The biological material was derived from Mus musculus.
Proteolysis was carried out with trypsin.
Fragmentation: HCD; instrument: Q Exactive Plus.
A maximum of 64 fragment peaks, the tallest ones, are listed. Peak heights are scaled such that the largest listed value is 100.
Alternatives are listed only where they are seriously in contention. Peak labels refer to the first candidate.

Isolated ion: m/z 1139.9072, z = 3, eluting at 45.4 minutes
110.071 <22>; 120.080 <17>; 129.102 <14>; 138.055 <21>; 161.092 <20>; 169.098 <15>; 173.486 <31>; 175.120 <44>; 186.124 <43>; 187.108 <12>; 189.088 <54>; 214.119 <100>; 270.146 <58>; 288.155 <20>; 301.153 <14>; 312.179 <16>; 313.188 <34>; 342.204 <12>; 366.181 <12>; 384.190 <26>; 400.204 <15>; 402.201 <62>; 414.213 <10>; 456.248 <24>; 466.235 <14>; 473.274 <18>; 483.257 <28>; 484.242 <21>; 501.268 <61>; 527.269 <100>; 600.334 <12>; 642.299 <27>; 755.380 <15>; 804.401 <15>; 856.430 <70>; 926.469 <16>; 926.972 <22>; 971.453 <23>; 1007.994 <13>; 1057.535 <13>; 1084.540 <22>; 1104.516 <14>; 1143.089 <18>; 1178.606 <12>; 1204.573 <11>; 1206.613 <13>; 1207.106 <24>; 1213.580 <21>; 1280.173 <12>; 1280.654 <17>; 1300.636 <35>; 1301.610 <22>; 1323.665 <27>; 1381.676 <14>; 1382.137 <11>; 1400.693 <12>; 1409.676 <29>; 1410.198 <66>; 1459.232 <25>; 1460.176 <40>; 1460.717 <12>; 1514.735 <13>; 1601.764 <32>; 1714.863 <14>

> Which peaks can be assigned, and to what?
175.120 -> y1+ +R, 312.179 -> y2+ +H, 527.269 -> y4+ +SQ, 642.299 -> y5+ +D, 755.380 -> y6+ +I, 856.430 -> y7+ +T, 971.453 -> y8+ +D, 1084.540 -> y9+ +L, 1213.580 -> y10+ +E, 1300.636 -> y11+ +S, 1514.735 -> y12+ +K[hydroxyisobutyryl], 1601.764 -> y13+ +S, 1714.863 -> y14+ +L, 926.469 -> y15++ +H, 1007.994 -> y16++ +Y, 1057.535 -> y17++ +V, 1206.613 -> y21++, 1323.665 -> y23++ +SF, 1409.676 -> y25++ +GD, 1459.232 -> y26++ +V, 189.088 -> b2+ +TS, 288.155 -> b3+ +V, 402.201 -> b4+ +N, 501.268 -> b5+ +V, 600.334 -> b6+ +V, 1400.693 -> y25-H2O++, 270.146 -> b3-H2O+, 384.190 -> b4-H2O+, 483.257 -> b5-H2O+, 484.242 -> b5-NH3+, 161.092 -> a2+, 473.274 -> a5+, 169.098 -> internal SV-H2O, 186.124 -> internal VN-CO, 187.108 -> internal SV, 214.119 -> internal VN, 301.153 -> internal SVN, 313.188 -> internal VNV, 414.213 -> internal YHL, 110.071 -> imm. H, 120.080 -> imm. F, 926.972 -> y15++ 13C, 1207.106 -> y21++ 13C

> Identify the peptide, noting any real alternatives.
1) TSVNVVGDSFGAGIVYHLSK[hydroxyisobutyryl]SELDTIDSQHR | 90%

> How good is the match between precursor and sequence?
The calculated m/z is 1139.9022, so the error is +4.4 ppm.